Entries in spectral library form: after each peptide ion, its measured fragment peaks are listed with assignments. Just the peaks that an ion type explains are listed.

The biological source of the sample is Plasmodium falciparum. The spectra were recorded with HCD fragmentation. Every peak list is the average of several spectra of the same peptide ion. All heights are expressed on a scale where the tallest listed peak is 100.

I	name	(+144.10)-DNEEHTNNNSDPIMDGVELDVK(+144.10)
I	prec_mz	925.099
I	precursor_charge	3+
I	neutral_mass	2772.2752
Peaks
110.072(23.2) Imm-H
145.109(14.6) cleaved tag
183.150(36.4) int. PI-CO
184.073(8.5) int. NS-H2O
202.083(8.9) int. NS
211.145(16.8) int. PI
216.099(9.9) int. TN
229.094(20.1) int. NN
244.094(6.9) int. NE
260.137(9.4) b1
291.216(87.0) y1
374.181(6.7) b2
385.168(9.1) b5++
390.285(100.0) y2
435.692(6.5) b6++
457.213(14.0) int. DPIM
483.708(6.5) b7-H2O++
492.713(8.1) b7++
503.224(18.9) b3
505.313(23.4) y3
549.735(14.9) b8++
598.244(9.2) b9-NH3++
606.757(14.4) b9++
618.398(26.9) y4
632.268(37.3) b4
641.269(6.8) b10-H2O++
641.765(7.0) b10-NH3++
650.274(9.5) b10++
698.780(26.8) b11-H2O++
699.275(50.8) b11-NH3++
707.787(75.6) b11++
741.332(10.7) a5
747.442(28.3) y5
747.802(8.2) b12-NH3++
756.313(8.2) b12++
756.813(9.1) b12++ iso1
769.327(24.2) b5
846.511(6.5) y6
870.374(7.0) b6
903.532(32.3) y7
1018.562(18.9) y8
1149.602(24.8) y9
1359.739(12.8) y11
1397.543(7.7) b11-NH3
1414.566(10.3) b11
ID confidence: very strong, 99%

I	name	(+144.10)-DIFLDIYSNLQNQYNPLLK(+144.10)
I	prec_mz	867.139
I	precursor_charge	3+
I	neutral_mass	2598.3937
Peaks
136.076(47.9) Imm-Y
145.108(7.6) cleaved tag
183.150(7.0) int. PL-CO
184.074(8.4) int. SN-H2O
200.140(4.8) int. NL-CO
201.124(4.6) int. LD-CO
202.083(6.0) int. SN
211.144(6.2) int. PL
228.135(3.8) int. NL
229.118(3.8) int. LD
233.092(4.5) int. YS-H2O
242.150(4.1) int. LQ
243.109(10.0) int. QN
251.103(3.5) int. YS
260.137(10.0) b1
291.216(47.8) y1
307.722(7.7) y4++
315.167(3.6) int. SNL
325.187(4.5) int. NPL
365.146(4.0) int. YSN
371.168(4.0) int. QNQ
373.221(14.1) b2
404.300(33.9) y2
406.173(3.5) int. NQY
492.296(7.6) a3
517.385(8.2) y3
520.290(27.3) b3
614.437(66.6) y4
728.480(29.2) y5
748.402(100.0) b5
833.492(6.0) a6
861.486(52.8) b6
891.546(23.7) y6
1002.580(4.3) y7-NH3
1019.603(4.4) y7
1024.550(10.7) b7
1093.573(7.1) b8-H2O
1111.583(4.8) b8
1116.614(3.6) y8-NH3
1133.648(15.0) y8
1207.609(4.0) b9-H2O
1225.620(5.4) b9
1261.712(4.8) y9
ID confidence: very strong, 99%

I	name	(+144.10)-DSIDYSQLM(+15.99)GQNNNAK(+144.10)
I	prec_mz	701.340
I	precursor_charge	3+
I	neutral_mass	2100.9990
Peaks
101.072(13.8) Imm-Q
136.076(52.2) Imm-Y
145.108(18.2) cleaved tag
186.088(5.8) int. GQ
198.087(6.5) int. SQ-H2O
216.099(11.8) int. SQ
229.094(15.1) int. NN
260.136(8.8) b1
291.216(75.1) y1
347.170(13.2) b2
362.253(30.4) y2
432.259(9.1) a3
442.242(7.7) b3-H2O
460.254(18.9) b3
476.297(18.9) y3
573.319(5.4) y4-NH3
575.282(100.0) b4
590.341(18.5) y4
674.332(5.3) y11-NH3++
687.358(12.5) y5-NH3
704.384(27.9) y5
710.352(8.6) a5
738.346(35.0) b5
807.367(23.1) b6-H2O
815.416(6.1) y6-NH3
825.380(16.7) b6
872.440(15.1) y7-NH3
889.465(27.6) y7
935.427(17.0) b7-H2O
953.437(28.8) b7
972.505(9.9) y8-CH4SO
1036.501(6.4) y8
1066.522(8.4) b8
ID confidence: very strong, 99%

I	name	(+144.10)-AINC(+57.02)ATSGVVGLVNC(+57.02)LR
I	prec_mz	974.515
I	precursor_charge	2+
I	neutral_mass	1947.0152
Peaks
145.108(40.4) cleaved tag
175.119(13.1) y1
188.150(16.3) a1
216.145(31.1) b1
329.230(18.5) b2
415.279(13.8) a3
443.274(100.0) b3
448.233(16.0) y3
545.250(26.8) y4-NH3
562.277(49.6) y4
575.309(49.7) a4
603.304(76.4) b4
646.350(10.5) a5
661.345(39.6) y5
674.341(53.7) b5
757.379(21.0) b6-H2O
775.385(17.3) b6
814.427(9.2) y7-NH3
831.450(76.9) y7
844.408(9.3) b7-H2O
862.422(8.6) b7
901.432(14.2) b8-H2O
919.443(15.9) b8
930.520(55.7) y8
965.504(9.9) prec-H2O++
966.004(15.8) prec-NH3++
1018.509(12.5) b9
1086.603(21.0) y10
1173.641(10.9) y11
ID confidence: very strong, 99%